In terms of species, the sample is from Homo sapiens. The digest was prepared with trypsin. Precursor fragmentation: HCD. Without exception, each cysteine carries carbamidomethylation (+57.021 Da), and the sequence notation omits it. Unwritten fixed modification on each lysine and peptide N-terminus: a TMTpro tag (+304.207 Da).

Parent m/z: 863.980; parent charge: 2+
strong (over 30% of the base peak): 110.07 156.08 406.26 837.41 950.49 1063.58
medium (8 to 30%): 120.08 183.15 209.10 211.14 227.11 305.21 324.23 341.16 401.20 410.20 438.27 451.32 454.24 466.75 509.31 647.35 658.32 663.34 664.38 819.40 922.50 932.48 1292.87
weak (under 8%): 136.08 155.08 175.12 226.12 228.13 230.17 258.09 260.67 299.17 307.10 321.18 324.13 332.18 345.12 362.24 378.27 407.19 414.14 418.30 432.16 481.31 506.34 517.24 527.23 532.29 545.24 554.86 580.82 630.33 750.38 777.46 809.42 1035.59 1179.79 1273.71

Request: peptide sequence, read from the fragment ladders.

The precursor sits at m/z 863.980 with charge 2+, so the neutral mass is 1725.945 Da.

For the y series, read from the C-terminus and start from water plus a proton (19.018):
y1 156.08: +137.06 = H
y2 227.11: +71.03 = A
y3 341.16: +114.05 = N
y4 454.24: +113.08 = L/I
y6 664.38: +210.14 = possibly L/I + P
y7 777.46: +113.08 = L/I
From the last y ion to the whole peptide (MH+): 949.49 = a gap (residues unknown)

Start at 1.007 (a proton) and follow the b series from the N-terminus:
b1 406.26: +405.25 = T with the terminal +304.21
b3 663.34: +257.08 = possibly C(+57.02) + P
b4 750.38: +87.04 = S
b5 837.41: +87.03 = S
b6 950.49: +113.08 = L/I
b7 1063.58: +113.09 = L/I
b9 1273.71: +210.13 = possibly L/I + P

Result: T<257.08>SSLL<210.13>LNAH, incomplete where a mass is shown. Mass does not tell L from I, so L stands for either.

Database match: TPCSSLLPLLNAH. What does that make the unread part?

257.08 Da is PC[Carbamidomethyl], whose residues add up to 257.083.
210.13 Da is PL, whose residues add up to 210.137.
Its calculated mass is 1725.941 Da, and the precursor gives 1725.945.

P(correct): 0.99
Peak annotations: {"110.07": "H immonium", "156.08": "y1", "183.15": "int. LP-CO", "209.10": "y2-H2O", "211.14": "int. LP", "227.11": "y2", "228.13": "int. LN", "258.09": "int. PC", "299.17": "int. LNA", "305.21": "cleaved tag", "324.13": "y3-NH3", "324.23": "int. LLP", "341.16": "y3", "345.12": "int. PCS", "378.27": "a1", "406.26": "b1", "432.16": "int. PCSS", "438.27": "int. PLLN", "454.24": "y4", "509.31": "int. PLLNA", "545.24": "int. PCSSL", "647.35": "y6-NH3", "658.32": "int. PCSSLL", "663.34": "b3", "664.38": "y6", "750.38": "b4", "777.46": "y7", "809.42": "a5", "819.40": "b5-H2O", "837.41": "b5", "922.50": "a6", "932.48": "b6-H2O", "950.49": "b6", "1063.58": "b7", "1273.71": "b9"}